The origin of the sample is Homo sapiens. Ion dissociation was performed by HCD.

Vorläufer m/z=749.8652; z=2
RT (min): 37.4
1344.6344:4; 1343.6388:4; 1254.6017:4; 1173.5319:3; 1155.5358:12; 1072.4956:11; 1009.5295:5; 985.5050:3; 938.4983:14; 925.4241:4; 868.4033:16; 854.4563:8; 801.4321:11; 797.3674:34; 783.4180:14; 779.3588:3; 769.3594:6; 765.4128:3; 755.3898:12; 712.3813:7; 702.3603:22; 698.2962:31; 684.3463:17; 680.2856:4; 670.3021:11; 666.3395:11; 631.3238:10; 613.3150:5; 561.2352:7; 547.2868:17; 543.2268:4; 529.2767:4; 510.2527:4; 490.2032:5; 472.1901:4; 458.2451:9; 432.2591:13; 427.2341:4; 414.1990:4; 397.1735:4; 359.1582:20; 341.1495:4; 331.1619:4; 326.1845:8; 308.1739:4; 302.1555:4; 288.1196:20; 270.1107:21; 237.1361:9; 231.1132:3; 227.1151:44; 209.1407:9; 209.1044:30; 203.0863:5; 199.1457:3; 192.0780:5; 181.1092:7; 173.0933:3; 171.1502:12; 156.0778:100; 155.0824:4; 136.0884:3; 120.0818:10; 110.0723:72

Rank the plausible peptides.
ATDAMAHVAGFTVAH, 99%

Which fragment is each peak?
y1 156.0778, immonium H 110.0723, y2 227.1151, b8 797.3674, b7 698.2962, y2-H2O 209.1044, y7 702.3603, b3-H2O 270.1107, b3 288.1196, b4 359.1582, y7-H2O 684.3463, b9 868.4033, y9 938.4983, y8-H2O 783.4180, b12-H2O 1155.5358, b11 1072.4956, y8 801.4321, a7 670.3021, y6 631.3238, immonium F 120.0818, HV internal 237.1361, HV-CO internal 209.1407, y3 326.1845, b6 561.2352, AM internal 203.0863, y6-H2O 613.3150, b5 490.2032, y10 1009.5295, a4 331.1619, b2-H2O 155.0824, b13-H2O 1254.6017, b14 isotope 1344.6344, y3-H2O 308.1739, b7-H2O 680.2856, b5-H2O 472.1901, b4-H2O 341.1495, b6-H2O 543.2268, b14 1343.6388, b10 925.4241, y4 427.2341, b8-H2O 779.3588, b12 1173.5319, b2 173.0933

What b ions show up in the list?
b2, b3, b4, b5, b6, b7, b8, b9, b10, b11, b12 and b14.